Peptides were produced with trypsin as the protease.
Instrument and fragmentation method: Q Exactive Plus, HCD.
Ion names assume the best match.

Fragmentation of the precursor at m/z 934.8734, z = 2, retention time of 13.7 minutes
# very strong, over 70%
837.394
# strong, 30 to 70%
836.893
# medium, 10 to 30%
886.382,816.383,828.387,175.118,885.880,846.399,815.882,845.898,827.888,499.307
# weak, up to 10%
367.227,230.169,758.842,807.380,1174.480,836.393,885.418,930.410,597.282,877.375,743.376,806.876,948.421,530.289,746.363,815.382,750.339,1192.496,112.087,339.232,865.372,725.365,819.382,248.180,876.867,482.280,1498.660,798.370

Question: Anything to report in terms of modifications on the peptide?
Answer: Yes, this peptide carries a TMT 6/10/11-plex tag on the N-terminus, phosphorylation on S5 and phosphorylation on S9.

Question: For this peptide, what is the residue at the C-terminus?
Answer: Arginine, i.e. R.

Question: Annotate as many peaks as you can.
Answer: 175.118 is y1 +R; 597.282 is y4 +S(ph)VR; 367.227 is b1 +(tmt)-H; 530.289 is b2 +Y; 746.363 is b4 +SE; 499.307 is y4-H3PO4; 743.376 is y6-H3PO4; 815.382 is b5-H3PO4; 930.410 is b6-H3PO4; 1174.480 is b8-H3PO4; 339.232 is a1; 885.880 is precursor-H3PO4 2+; 112.087 is immonium R-NH3; 230.169 is whole tag; 886.382 is precursor-H3PO4 2+ 13C

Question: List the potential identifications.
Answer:
- (tmt)-HYSES(ph)DEDS(ph)VRR	90%
- (tmt)-HYS(ph)ESDEDS(ph)VRR	10%

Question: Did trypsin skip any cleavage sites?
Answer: The peptide has 1, after R11.

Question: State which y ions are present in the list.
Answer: y1 and y4.